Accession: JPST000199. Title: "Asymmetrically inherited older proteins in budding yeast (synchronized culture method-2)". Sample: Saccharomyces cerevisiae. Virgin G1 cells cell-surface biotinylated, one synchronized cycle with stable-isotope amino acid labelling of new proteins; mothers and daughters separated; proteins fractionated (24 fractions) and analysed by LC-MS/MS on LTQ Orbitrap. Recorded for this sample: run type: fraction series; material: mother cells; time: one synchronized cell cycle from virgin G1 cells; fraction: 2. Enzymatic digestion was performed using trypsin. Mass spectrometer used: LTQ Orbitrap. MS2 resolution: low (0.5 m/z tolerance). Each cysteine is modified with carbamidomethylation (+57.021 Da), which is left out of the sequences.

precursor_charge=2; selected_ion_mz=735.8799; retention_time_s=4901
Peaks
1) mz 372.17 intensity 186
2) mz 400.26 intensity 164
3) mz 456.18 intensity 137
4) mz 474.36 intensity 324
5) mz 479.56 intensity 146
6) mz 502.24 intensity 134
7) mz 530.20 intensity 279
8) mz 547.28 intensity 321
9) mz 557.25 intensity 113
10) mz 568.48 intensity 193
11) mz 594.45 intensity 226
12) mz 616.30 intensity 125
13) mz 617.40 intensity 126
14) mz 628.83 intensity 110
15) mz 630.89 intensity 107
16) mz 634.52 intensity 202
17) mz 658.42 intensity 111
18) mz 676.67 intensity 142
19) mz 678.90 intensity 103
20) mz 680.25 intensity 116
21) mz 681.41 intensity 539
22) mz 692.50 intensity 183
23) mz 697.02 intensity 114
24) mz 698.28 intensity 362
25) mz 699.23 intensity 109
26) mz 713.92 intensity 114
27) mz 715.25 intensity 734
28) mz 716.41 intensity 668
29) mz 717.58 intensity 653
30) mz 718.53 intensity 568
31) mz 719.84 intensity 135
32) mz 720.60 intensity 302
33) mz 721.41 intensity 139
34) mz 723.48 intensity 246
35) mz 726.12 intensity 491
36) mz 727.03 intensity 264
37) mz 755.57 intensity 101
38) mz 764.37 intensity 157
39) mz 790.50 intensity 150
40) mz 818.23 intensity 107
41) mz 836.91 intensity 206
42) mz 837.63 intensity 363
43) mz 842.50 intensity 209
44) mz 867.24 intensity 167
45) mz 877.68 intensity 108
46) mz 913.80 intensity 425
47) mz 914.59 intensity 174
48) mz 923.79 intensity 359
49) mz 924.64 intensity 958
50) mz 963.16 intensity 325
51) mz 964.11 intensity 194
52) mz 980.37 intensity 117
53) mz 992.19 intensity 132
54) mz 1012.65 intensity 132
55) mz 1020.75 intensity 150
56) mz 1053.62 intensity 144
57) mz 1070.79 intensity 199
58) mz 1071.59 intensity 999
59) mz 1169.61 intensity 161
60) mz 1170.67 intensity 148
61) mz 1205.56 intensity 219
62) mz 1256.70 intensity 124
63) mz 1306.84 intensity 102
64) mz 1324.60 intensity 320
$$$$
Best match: GDNIFSVGSDNVLK[+6.0201] (almost certain)
Modified residues: a heavy SILAC label on K14 | Chemical formula: C57[13C]6H101N17O23 | Monoisotopic mass: 1469.7458 Da | Mass error: -0.3 ppm | Bonds covered: 6 of 13 | Precursor neutral mass: 1469.745 Da | Stretches of unproven order: G1-I4, V7-G8, D10-V12, L13-K14
Peak identities:
372.17: a4
400.26: b4
530.20: b5-NH3
547.28: b5
594.45: y5
616.30: b6-H2O
617.40: b6-NH3
681.41: y6
790.50: b8
837.63: y8
924.64: y9
1053.62: y10-H2O
1071.59: y10
1205.56: b12